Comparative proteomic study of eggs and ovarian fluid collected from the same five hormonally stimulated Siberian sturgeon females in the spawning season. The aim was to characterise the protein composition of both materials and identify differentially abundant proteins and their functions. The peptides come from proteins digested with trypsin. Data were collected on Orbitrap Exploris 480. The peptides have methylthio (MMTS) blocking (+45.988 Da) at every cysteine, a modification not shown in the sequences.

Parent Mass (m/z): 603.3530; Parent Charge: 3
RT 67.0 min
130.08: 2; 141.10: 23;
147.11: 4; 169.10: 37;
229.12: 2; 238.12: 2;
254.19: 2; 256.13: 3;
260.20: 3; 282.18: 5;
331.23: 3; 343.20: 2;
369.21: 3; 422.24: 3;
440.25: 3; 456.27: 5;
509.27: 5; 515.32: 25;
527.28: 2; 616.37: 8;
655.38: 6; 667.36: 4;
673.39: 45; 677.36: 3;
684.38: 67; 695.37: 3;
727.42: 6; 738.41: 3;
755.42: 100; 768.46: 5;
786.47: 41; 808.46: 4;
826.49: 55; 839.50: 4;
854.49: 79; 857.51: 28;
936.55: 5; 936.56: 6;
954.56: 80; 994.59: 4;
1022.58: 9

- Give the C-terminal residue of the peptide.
  Residue: lysine (K).

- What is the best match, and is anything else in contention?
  {"RWILDAVPAIGTPSALK": 0.99}

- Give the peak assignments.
  m/z 130.08: y(1)-NH3
m/z 141.10: internal PA-CO
m/z 147.11: y(1)
m/z 169.10: internal PA
m/z 229.12: internal LD
m/z 238.12: internal GTP-H2O
m/z 256.13: internal GTP
m/z 260.20: y(2)
m/z 282.18: internal PAI
m/z 331.23: y(3)
m/z 343.20: internal AIGT
m/z 369.21: internal IGTP
m/z 440.25: internal PAIGT
m/z 456.27: b(3)
m/z 515.32: y(5)
m/z 616.37: y(6)
m/z 655.38: y(7)-H2O
m/z 667.36: b(5)-NH3
m/z 673.39: y(7)
m/z 684.38: b(5)
m/z 727.42: a(6)
m/z 755.42: b(6)
m/z 768.46: y(8)-H2O
m/z 786.47: y(8)
m/z 826.49: a(7)
m/z 839.50: y(9)-H2O
m/z 854.49: b(7)
m/z 857.51: y(9)
m/z 936.55: y(10)-H2O
m/z 954.56: y(10)
m/z 1022.58: b(9)

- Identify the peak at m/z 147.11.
  Peak m/z 147.11 -> y(1): the last residue (K), charge 1+.

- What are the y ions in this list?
  y1, y2, y3, y5, y6, y7, y8, y9 and y10.

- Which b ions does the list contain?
  b3, b5, b6, b7 and b9.